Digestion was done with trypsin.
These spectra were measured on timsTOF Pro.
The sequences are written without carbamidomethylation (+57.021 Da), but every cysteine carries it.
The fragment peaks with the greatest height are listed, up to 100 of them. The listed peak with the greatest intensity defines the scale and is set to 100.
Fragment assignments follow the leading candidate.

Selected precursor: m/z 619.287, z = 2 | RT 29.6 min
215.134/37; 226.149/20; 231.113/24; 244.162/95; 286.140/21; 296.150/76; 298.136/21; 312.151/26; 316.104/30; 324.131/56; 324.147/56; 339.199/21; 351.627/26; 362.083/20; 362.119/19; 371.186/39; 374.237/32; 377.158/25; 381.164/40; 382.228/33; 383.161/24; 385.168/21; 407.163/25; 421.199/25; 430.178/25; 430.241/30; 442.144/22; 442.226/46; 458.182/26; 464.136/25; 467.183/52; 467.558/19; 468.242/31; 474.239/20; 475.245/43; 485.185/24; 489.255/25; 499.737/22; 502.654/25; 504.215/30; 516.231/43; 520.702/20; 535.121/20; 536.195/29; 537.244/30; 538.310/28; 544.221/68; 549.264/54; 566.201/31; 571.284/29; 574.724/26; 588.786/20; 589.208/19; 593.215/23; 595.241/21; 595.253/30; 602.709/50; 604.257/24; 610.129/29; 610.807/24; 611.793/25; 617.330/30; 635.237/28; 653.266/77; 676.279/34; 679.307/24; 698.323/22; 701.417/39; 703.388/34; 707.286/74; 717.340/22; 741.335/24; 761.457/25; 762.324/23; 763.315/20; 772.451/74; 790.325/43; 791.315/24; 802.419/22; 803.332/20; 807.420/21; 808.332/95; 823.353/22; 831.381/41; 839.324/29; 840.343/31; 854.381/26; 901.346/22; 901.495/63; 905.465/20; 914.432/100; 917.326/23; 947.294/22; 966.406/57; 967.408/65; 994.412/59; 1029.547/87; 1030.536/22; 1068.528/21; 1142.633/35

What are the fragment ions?
* 244.16 = y2
* 430.24 = y3
* 914.43 = y7
* 324.15 = b2
* 381.16 = b3
* 544.22 = b4
* 707.29 = b5
* 808.33 = b6
* 994.41 = b7
* 790.33 = b6-H2O
* 296.15 = a2
* 516.23 = a4

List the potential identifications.
#1 HWGYYTWPK - confident, 98%

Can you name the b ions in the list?
b2, b3, b4, b5, b6 and b7.

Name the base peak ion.
mz=914.432; ion=y7; description=the last 7 residues (GYYTWPK), charge 1+